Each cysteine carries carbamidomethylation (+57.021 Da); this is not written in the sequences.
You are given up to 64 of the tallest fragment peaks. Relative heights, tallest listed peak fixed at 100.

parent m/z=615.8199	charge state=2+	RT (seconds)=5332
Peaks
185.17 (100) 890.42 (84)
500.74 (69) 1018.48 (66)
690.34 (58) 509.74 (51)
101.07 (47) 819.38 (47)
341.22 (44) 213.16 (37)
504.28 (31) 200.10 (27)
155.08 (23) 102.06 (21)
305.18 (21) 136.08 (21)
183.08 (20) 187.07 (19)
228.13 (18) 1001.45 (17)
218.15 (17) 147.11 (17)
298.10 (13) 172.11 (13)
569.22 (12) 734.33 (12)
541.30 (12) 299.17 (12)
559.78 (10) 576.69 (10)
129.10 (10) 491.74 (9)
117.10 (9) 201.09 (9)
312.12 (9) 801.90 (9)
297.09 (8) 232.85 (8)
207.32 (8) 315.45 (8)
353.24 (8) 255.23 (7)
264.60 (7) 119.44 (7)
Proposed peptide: IVQAEGEAQSAK (near certain, 99%)
Calculated monoisotopic mass: 1229.6252 Da; Precursor mass error: +0.1 ppm; Intensity explained: 81%; Cleavages seen: 8 of 11; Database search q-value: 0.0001; From protein: Prohibitin (bma-phb-2, A0A0K0IZY5); Taxon: Brugia malayi; Measured neutral mass: 1229.625 Da; Residues whose order the peaks leave open: I1-V2, G6-E7, A8-Q9
Peak assignments: 185.17 (a2) | 890.42 (y9) | 500.74 (y10-H2O++) | 1018.48 (y10) | 690.34 (y7) | 509.74 (y10++) | 101.07 (immonium Q) | 819.38 (y8) | 341.22 (b3) | 213.16 (b2) | 504.28 (y5) | 200.10 (int(QA)) | 102.06 (immonium E) | 305.18 (y3) | 183.08 (int(AE-H2O)) | 187.07 (int(EG)) | 228.13 (int(VQ)) | 1001.45 (y10-NH3) | 218.15 (y2) | 147.11 (y1) | 172.11 (int(QA-CO)) | 541.30 (b5) | 299.17 (int(VQA)) | 129.10 (y1-H2O) | 201.09 (int(AE))

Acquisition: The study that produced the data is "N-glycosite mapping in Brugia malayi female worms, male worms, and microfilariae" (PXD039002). The sample analysed here came from Brugia malayi. The digest was prepared with trypsin. Instrument for these spectra: Q Exactive.